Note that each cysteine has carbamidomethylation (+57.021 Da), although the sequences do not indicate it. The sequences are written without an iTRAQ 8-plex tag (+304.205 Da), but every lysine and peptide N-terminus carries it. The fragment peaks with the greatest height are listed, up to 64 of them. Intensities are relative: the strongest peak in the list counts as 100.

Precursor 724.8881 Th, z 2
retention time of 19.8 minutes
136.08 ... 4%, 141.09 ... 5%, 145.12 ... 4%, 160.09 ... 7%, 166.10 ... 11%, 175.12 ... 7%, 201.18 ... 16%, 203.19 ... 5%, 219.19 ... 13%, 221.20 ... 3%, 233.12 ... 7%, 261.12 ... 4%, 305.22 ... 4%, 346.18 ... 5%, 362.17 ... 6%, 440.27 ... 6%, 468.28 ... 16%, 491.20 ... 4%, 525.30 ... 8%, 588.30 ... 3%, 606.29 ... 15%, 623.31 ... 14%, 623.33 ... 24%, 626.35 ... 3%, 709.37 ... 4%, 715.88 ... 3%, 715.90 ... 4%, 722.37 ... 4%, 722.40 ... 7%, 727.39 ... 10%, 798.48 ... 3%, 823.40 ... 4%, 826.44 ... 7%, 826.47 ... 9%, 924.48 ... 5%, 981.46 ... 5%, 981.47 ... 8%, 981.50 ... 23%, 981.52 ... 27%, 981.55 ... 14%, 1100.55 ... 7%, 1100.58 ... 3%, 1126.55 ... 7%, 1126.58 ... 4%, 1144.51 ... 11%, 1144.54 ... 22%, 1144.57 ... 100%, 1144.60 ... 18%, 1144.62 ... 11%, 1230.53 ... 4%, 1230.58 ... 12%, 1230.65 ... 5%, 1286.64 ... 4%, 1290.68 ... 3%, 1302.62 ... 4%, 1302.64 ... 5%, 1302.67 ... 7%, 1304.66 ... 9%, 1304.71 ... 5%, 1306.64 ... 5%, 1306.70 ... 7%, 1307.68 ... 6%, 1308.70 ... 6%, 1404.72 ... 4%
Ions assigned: {"175.12": "y1", "623.31": "y5", "722.40": "y6", "924.48": "y8", "981.50": "y9", "468.28": "b1", "525.30": "b2", "626.35": "b3", "727.39": "b4", "826.47": "b5", "346.18": "y3-17", "606.29": "y5-17", "709.37": "b4-18", "440.27": "a1", "715.88": "parent-18^2", "362.17": "int. PYT", "136.08": "Imm-Y"}
Proposed peptide: YGTTVPYTSR [near certain]
Calculated monoisotopic mass: 1447.7614 Da; Precursor error: +0.2 ppm; Explained intensity: 24%; Bonds covered: 6 of 9; Precursor neutral mass: 1447.762 Da

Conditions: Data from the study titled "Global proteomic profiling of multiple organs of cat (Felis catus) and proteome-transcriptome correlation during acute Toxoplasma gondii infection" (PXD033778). Biological source: Felis catus. Sample conditions: time: 7 days post-infection. Digestion: trypsin. The mass spectrometer was TripleTOF 5600.